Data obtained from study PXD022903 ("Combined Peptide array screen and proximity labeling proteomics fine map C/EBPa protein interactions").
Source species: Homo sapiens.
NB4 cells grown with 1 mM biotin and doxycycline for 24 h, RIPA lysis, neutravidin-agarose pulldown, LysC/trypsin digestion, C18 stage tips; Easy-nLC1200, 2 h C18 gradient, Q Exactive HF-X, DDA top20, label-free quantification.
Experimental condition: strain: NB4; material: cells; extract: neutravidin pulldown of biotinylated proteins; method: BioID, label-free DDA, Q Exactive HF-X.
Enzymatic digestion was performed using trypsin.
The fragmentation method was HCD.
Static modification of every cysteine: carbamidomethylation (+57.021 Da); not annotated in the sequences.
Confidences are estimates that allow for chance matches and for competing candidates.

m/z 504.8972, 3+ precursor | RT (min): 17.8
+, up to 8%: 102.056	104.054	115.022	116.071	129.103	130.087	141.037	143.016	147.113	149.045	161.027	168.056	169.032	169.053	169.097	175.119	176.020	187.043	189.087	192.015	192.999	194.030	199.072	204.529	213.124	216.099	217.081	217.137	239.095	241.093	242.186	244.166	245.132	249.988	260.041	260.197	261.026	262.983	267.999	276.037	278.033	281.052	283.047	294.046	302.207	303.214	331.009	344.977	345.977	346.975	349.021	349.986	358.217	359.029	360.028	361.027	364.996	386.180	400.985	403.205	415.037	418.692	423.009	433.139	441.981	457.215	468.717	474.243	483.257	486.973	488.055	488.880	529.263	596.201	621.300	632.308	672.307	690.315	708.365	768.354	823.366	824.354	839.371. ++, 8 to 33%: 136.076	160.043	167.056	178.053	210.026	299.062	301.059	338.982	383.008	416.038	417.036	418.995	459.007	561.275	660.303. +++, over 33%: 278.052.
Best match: KVEGDMYESANNR
Assignment confidence: strong, 90%
Other contenders: none in contention
Mods: none
Molecular formula: C61H97N19O24S
Precursor mass error: +1.5 ppm
Intensity explained: 14%
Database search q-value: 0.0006
Species: Homo sapiens
Precursor neutral mass: 1511.670 Da
Peak annotations:
175.119 y1+ +R
403.205 y3+ +NN
474.243 y4+ +A
561.275 y5+ +S
690.315 y6+ +E
529.263 b5+
660.303 b6+ +M
823.366 b7+ +Y
386.180 y3-NH3+
457.215 y4-NH3+
672.307 y6-H2O+
632.308 a6+
102.056 immonium E
104.054 immonium M
136.076 immonium Y